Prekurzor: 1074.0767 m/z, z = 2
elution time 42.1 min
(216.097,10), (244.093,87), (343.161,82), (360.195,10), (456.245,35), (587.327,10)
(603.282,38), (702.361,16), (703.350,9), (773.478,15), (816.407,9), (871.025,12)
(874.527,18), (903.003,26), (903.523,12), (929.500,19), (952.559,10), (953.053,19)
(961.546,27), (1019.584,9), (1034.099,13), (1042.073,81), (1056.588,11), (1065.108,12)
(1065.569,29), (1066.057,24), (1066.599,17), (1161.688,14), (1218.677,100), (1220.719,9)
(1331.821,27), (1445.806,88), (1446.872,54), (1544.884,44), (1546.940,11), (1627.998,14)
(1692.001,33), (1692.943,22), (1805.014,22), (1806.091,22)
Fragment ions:
  773.478 y8
  874.527 y9 +T
  961.546 y10 +S
  1218.677 y13 +GSL
  1445.806 y15 +NI
  1544.884 y16 +V
  1805.014 y18 +LM[Oxidation]
  903.003 y18 2+
  244.093 b2 +NE
  343.161 b3 +V
  456.245 b4 +L
  603.282 b5 +M[Oxidation]
  702.361 b6 +V
  816.407 b7 +N
  216.097 a2
  1065.569 parent-NH3 2+
  360.195 int VLM[Oxidation]
Proposed sequence: NEVLM[Oxidation]VNIGSLSTGGRVSAVK
ID confidence: 0.99
Other contenders: -
Theoretical neutral mass: 2146.1416 Da; Intensity explained: 58%; Precursor neutral mass: 2146.139 Da; Order taken from the database: N1-E2, G9-L11, G14-K21

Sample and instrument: Source organism: Homo sapiens. The protease used was trypsin. The fragments were produced by HCD.